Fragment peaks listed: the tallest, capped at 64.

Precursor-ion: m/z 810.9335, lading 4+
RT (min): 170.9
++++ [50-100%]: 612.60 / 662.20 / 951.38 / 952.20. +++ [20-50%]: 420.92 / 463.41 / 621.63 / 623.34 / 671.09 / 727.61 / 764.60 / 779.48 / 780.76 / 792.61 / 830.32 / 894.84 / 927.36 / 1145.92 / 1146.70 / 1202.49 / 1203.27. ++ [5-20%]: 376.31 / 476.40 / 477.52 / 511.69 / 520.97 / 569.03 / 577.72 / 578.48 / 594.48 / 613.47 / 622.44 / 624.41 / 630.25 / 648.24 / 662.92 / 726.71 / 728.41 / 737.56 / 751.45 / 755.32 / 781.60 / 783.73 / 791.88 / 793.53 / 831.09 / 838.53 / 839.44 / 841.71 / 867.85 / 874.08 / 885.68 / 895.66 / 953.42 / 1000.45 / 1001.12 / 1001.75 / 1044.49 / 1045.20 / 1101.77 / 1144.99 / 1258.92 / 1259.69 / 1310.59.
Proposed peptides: {"[TMT6plex]-VQHMDLSNSVIEVSTLHGILSQC[Carbamidomethyl]SK[TMT6plex]": "confident, 99%"}
PTMs: a TMT 6/10/11-plex tag on the N-terminus, carbamidomethylation on C23 and a TMT 6/10/11-plex tag on K25
Chemical formula: C133[13C]8H236N36[15N]2O44S2
Calculated mass: 3239.7048 Da
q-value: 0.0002
From protein: S-phase kinase-associated protein 2 (SKP2, Q13309)
Protein's organism: Homo sapiens
Peak labels: y6 or y15^2 (951.38); y14^2 (894.84); b19^2 (1145.92); y12^2 (780.76); y3 (623.34); b9^2 (621.63); b11^2 (727.61); y2 (463.41); b5^2 (420.92); b20^2 (1202.49); y13^2 (830.32); b10^2 (671.09); b6^2 (477.52); y5 (838.53); y17^2 (1044.49); y1 (376.31); y3+i (624.41); b13^2 (841.71); y19^2 (1144.99); b7^2 or y12^3 (520.97); y5+i (839.44); b8^2 (577.72); y6^2 (476.40); b12^2 (791.88); b3 (594.48); y16^2 (1000.45); y4 (751.45)

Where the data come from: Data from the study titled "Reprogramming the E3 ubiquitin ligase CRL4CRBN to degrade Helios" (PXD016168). The analysed material came from Homo sapiens. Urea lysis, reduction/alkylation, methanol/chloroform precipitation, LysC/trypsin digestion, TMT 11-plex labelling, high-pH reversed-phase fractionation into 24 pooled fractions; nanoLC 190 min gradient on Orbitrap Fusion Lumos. Experimental condition: run type: fraction series; strain: Jurkat; material: cells; health: T-cell acute lymphoblastic leukemia cell line; time: 4 hours; tmt channels: vehicle (DMSO) x3, ALV1 1 µM, ALV2 1 µM; fraction: 22. The digest was prepared with trypsin. MS instrument: Orbitrap Fusion Lumos | fragmentation: CID. The fragment scans are low resolution (about ±0.5 m/z).